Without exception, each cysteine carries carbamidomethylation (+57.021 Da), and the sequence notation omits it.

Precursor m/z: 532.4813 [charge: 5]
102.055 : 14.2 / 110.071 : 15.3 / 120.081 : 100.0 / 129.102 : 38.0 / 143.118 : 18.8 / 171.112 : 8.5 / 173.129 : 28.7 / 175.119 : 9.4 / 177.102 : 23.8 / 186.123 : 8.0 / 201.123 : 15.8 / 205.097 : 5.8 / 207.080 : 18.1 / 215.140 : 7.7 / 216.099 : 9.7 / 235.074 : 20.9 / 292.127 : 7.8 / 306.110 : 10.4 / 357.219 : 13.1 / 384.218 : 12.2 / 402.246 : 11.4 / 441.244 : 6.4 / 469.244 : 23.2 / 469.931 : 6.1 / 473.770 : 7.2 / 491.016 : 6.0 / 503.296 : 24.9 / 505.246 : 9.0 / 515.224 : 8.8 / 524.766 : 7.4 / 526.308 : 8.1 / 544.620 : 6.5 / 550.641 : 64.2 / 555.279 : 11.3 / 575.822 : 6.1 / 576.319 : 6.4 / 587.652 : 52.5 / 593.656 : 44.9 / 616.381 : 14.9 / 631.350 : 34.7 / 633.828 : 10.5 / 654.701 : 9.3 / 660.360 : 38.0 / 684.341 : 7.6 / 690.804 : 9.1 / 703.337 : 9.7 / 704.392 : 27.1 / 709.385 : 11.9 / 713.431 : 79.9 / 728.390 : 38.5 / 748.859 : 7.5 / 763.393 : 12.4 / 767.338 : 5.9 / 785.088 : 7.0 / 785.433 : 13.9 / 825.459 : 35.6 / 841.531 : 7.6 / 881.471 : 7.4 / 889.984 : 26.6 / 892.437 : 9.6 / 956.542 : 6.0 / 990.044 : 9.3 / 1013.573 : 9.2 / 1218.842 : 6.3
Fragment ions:
175.12,y1 +R
402.25,y3 +IN
503.30,y4 +T
616.38,y5 +L
713.43,y6 +P
357.22,y6++
841.53,y7 +K
956.54,y8 +D
1013.57,y9 +G
575.82,y10++ +H
384.22,y10+++
704.39,y13++ +GSL
469.93,y13+++
825.46,y16++ +GGK
550.64,y16+++
889.98,y17++ +E
593.66,y17+++
631.35,y18+++ +L
990.04,y19++ +S
660.36,y19+++
709.39,y20+++ +F
728.39,y21+++ +G
785.09,y23+++ +GL
235.07,b2 +M(ox)S
306.11,b3 +A
767.34,b8
881.47,y17-NH3++
469.24,b6-CH4SO
515.22,b6-H2O
703.34,b8-CH4SO
207.08,a2
143.12,internal GL-CO
171.11,internal GL
173.13,internal SL-CO
177.10,internal GF-CO
186.12,internal GK
201.12,internal SL
205.10,internal GF
215.14,internal LT
216.10,internal SAG
102.06,imm(E)
110.07,imm(H)
120.08,imm(F)
576.32,y10++ 13C
Candidate: M(ox)SAGLGFSLEGGKGSLHGDKPLTINR (0.99)
Modifications: oxidation on M1; Precursor mass error: +4.0 ppm; Explained intensity: 79%; Bonds covered: 18 of 25; Taxon: Homo sapiens; Observed mass: 2657.370 Da; Order not fixed by the main ion series: M1-S2, G4-L5, G11-K13, G14-L16, I24-N25

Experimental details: The material is from Homo sapiens. The protease here was trypsin. The fragmentation method was HCD.